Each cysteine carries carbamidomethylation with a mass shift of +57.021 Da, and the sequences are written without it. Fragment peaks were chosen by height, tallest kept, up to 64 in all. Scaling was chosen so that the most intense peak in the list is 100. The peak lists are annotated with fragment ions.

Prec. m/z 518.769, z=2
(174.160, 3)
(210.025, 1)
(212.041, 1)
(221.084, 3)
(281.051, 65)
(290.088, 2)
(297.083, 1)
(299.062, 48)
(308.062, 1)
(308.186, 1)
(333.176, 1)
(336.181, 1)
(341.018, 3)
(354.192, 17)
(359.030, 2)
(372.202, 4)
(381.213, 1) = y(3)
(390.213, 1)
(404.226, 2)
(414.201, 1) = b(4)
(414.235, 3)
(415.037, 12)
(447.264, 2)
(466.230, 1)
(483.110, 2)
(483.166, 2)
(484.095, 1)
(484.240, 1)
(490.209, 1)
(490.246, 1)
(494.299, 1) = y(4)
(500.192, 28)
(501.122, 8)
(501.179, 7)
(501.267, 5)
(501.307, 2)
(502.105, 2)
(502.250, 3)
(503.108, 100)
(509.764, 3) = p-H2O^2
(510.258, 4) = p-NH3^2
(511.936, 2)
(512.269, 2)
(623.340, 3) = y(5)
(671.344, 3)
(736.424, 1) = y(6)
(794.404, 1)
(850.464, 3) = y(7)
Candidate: DANLEISFK
Confidence in the match: fairly confident
Modifications: none; Chemical formula: C46H73N11O16; Explained intensity: 5%; Backbone bonds with an ion: 5 of 8; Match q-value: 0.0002; Observed mass: 1035.523 Da; Residues whose order the peaks leave open: D1-A2, S7-K9

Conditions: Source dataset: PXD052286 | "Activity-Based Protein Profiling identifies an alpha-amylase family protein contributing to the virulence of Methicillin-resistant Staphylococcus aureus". The sample was obtained from Staphylococcus aureus. Live cells labelled with biotinylated probes (2 µM) or DMSO, lysed in RIPA, streptavidin enrichment, on-bead trypsin digestion, C18 cleanup; nanoLC C18 60 min gradient, Orbitrap Exploris 480 DDA Top20; Proteome Discoverer 2.5. Sample conditions: strain: USA300 JE2; material: cells; medium: tryptic soy agar with 100 mM MgCl2; time: 24 h growth; extract: streptavidin enrichment of probe-labelled proteins. Peptides were produced with trypsin as the protease. Ions fragmented via CID.